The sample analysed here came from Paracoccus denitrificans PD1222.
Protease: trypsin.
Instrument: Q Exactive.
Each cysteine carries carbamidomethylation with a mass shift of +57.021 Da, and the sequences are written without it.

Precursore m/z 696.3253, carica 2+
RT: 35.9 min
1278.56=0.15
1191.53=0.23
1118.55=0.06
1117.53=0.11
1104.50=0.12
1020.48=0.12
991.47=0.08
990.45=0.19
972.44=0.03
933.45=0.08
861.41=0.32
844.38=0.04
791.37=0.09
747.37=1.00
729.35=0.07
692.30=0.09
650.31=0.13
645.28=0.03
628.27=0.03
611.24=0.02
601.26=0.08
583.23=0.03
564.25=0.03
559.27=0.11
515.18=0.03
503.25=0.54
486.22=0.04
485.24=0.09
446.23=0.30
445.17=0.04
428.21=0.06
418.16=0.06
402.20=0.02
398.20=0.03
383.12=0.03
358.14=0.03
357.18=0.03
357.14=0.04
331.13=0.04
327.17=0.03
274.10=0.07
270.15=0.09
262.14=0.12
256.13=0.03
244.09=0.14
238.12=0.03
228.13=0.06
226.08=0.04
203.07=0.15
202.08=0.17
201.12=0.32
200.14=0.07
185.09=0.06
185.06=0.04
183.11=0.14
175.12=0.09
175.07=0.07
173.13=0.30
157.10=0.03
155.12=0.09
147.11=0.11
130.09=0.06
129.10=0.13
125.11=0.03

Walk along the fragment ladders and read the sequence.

The precursor m/z of 696.3253 at charge 2+ translates to a neutral mass of 1390.636 Da.

The y series is read from the C-terminus and starts from water plus a proton (19.018):
y1 147.11: +128.09 = K
y2 262.14: +115.03 = D
y4 446.23: +184.09 = a gap that could be P + S
y5 503.25: +57.02 = G
y6 650.31: +147.06 = F
y7 747.37: +97.06 = P
y8 861.41: +114.04 = N
y9 990.45: +129.04 = E
y10 1104.50: +114.05 = N
y11 1191.53: +87.03 = S
y12 1278.56: +87.03 = S
Mass difference, last y ion to MH+: 113.08 = L/I

b series (read from the N-terminus; start 1.007, a proton):
b2 201.12: +200.11 = a gap that could be L/I + S, or T + V
b4 402.20: +201.08 = a gap that could be N + S
b6 645.28: +243.08 = a gap that could be D + Q, or E + N

Combined: LSSNENPFG<184.09>DK. These steps give only the mass of each gap. Leu and Ile weigh the same, so both are written L.

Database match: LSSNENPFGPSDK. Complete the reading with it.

PS accounts for the 184.09 gap (calc. 184.085).
Its calculated mass is 1390.636 Da, and the precursor gives 1390.636.

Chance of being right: 99%
Annotated peaks:
* 747.37 = y7
* 503.25 = y5
* 861.41 = y8
* 201.12 = b2
* 173.13 = a2
* 446.23 = y4
* 1191.53 = y11
* 990.45 = y9
* 202.08 = internal SN
* 203.07 = internal SD
* 1278.56 = y12
* 183.11 = b2-H2O
* 244.09 = internal NE
* 650.31 = y6
* 129.10 = y1-H2O
* 262.14 = y2
* 1104.50 = y10
* 147.11 = y1
* 485.24 = y5-H2O
* 270.15 = b3-H2O
* 601.26 = internal PFGPSD
* 175.07 = internal SS
* 418.16 = internal SSNE
* 428.21 = y4-H2O
* 130.09 = y1-NH3
* 185.09 = internal PS
* 331.13 = internal SNE
* 357.14 = internal GPSD
* 226.08 = internal NE-H2O
* 185.06 = internal SD-H2O
* 445.17 = internal SNEN
* 844.38 = y8-NH3
* 486.22 = y5-NH3
* 645.28 = b6
* 157.10 = internal PS-CO
* 972.44 = y9-H2O
* 358.14 = internal NEN
* 402.20 = b4